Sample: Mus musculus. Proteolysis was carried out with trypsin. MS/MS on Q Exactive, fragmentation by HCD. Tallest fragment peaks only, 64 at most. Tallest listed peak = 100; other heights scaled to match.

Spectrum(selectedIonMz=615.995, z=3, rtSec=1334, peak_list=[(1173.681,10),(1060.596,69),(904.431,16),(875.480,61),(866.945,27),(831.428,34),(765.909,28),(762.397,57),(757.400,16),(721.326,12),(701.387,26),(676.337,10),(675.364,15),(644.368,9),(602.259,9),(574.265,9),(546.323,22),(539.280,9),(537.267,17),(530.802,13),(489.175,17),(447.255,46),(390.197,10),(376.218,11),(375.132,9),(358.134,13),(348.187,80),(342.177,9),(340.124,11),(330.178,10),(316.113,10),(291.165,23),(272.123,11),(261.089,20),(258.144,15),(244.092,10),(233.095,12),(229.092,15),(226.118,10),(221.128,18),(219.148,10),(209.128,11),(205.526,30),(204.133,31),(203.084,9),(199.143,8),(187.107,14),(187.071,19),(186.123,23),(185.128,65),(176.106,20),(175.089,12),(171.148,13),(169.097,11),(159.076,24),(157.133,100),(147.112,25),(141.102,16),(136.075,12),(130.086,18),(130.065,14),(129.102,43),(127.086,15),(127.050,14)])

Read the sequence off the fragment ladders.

The precursor has m/z 615.995 and charge 3+, which gives a neutral mass of 1844.963 Da.

y ions in order from the C-terminus, measured from water plus a proton (19.018):
y1 147.112: +128.094 = K
y2 204.133: +57.021 = G
y3 291.165: +87.032 = S
y4 348.187: +57.022 = G
y5 447.255: +99.068 = V
y6 546.323: +99.068 = V
y7 675.364: +129.041 = E
y8 762.397: +87.033 = S
y9 875.480: +113.083 = L/I
y10 1060.596: +185.116 = K(+57.02)
y11 1173.681: +113.085 = L/I
The last y ion falls 672.29 short of MH+, which corresponds to residues not identified by this step

These steps get as far as [gap 672.29]LK(cam)LSEVVGSGK, leaving the gaps open. Each L may be isoleucine.

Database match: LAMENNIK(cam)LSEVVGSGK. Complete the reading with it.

LAMENN weighs 672.290, for the gap of 672.29.
Total: 1844.967 Da calculated, 1844.963 Da from the precursor.

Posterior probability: 90%
Fragment annotation: 129.102 is y1-18; 130.086 is y1-17; 147.112 is y1; 157.133 is a2; 171.148 is internal VV-28; 175.089 is internal AM-28; 185.128 is b2; 186.123 is y2-18; 187.107 is y2-17; 199.143 is internal VV; 203.084 is internal AM; 204.133 is y2; 229.092 is internal NN; 233.095 is internal ME-28; 244.092 is internal EN; 261.089 is internal ME; 291.165 is y3; 330.178 is y4-18; 340.124 is internal ENN-18; 342.177 is internal NNI; 348.187 is y4; 358.134 is internal ENN; 375.132 is internal MEN; 447.255 is y5; 489.175 is internal MENN; 530.802 is y10^2; 546.323 is y6; 644.368 is y12^2; 675.364 is y7; 701.387 is y13^2; 757.400 is y14-17^2; 762.397 is y8; 765.909 is y14^2; 831.428 is y15^2; 866.945 is y16^2; 875.480 is y9; 1060.596 is y10; 1173.681 is y11